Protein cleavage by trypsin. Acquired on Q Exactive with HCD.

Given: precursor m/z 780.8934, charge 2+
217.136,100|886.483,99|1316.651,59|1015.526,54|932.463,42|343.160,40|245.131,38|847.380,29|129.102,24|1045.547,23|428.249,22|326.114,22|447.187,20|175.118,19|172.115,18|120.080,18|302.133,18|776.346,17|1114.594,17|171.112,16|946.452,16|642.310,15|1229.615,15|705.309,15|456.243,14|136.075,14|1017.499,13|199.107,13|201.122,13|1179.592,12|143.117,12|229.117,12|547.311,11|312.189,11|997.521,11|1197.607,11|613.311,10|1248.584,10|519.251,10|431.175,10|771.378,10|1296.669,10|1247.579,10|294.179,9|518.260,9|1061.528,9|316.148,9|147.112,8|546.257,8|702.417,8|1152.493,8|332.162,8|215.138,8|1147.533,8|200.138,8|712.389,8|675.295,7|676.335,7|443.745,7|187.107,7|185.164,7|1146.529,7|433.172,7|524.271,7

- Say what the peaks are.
  y1-H2O (129.10) | y1 (147.11) | int. LS (201.12) | a2 (217.14) | int. VE (229.12) | b2 (245.13) | int. SDV (302.13) | int. LSD (316.15) | b3 (332.16) | int. SDVE (431.18) | y8(2+) (443.75) | b4 (447.19) | a5 (518.26) | b5 (546.26) | y5 (547.31) | b6 (675.30) | y8 (886.48) | y9-H2O (997.52) | y9 (1015.53) | y10 (1114.59) | y11 (1229.62) | y12 (1316.65)

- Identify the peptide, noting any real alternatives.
  MLSDVEPLEAESLK
Conf.: almost certain

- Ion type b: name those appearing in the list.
  b2, b3, b4, b5 and b6.

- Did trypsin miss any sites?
  Zero missed sites.

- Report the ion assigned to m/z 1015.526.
  m/z 1015.526 is due to y9, that is, the last 9 residues (EPLEAESLK), charge 1+.